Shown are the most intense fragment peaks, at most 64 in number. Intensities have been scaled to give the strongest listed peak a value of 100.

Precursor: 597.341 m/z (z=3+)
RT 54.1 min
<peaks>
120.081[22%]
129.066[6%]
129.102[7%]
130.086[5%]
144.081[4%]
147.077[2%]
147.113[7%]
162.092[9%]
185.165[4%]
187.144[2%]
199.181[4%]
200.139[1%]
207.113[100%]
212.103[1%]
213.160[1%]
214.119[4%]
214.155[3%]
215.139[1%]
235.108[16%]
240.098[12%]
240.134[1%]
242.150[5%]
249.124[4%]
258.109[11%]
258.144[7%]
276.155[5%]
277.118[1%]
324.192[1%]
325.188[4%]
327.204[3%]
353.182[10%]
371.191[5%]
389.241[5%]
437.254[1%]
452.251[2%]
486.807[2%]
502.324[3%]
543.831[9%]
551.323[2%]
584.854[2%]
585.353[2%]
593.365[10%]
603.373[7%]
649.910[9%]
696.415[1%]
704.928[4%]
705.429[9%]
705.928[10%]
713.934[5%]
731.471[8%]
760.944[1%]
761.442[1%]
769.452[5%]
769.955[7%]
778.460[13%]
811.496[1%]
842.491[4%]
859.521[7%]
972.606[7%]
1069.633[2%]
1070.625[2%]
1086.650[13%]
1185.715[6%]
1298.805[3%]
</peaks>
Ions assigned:
* 147.113 = y1
* 276.155 = y2
* 389.241 = y3
* 502.324 = y4
* 603.373 = y5
* 731.471 = y6
* 859.521 = y7
* 972.606 = y8
* 486.807 = y8++
* 1086.650 = y9
* 543.831 = y9++
* 1185.715 = y10
* 593.365 = y10++
* 1298.805 = y11
* 649.910 = y11++
* 713.934 = y12++
* 778.460 = y13++
* 235.108 = b2
* 129.102 = y1-H2O
* 130.086 = y1-NH3
* 258.144 = y2-H2O
* 585.353 = y5-H2O
* 842.491 = y7-NH3
* 1069.633 = y9-NH3
* 584.854 = y10-NH3++
* 704.928 = y12-H2O++
* 705.429 = y12-NH3++
* 769.452 = y13-H2O++
* 769.955 = y13-NH3++
* 207.113 = a2
* 185.165 = LV-CO internal
* 187.144 = TL-CO internal
* 213.160 = LV internal
* 214.119 = VN internal
* 214.155 = QL-CO internal
* 215.139 = TL internal
* 240.098 = EQ-H2O internal
* 242.150 = QL internal
* 249.124 = FE-CO internal
* 258.109 = EQ internal
* 277.118 = FE internal
* 327.204 = LVN internal
* 353.182 = EQL-H2O internal
* 371.191 = EQL internal
* 120.081 = imm F
* 705.928 = y12-NH3++ 13C
Possible identities: {"SFEQLVNLQKTLLEK": "confident, 99%"}
Theoretical neutral mass: 1788.9985 Da
Explained intensity: 90%
Backbone bonds with an ion: 13 of 14
Order not fixed by the main ion series: S1-F2

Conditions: Taxonomy: Homo sapiens. Proteins were cut into peptides with trypsin. Peptides were fragmented with HCD.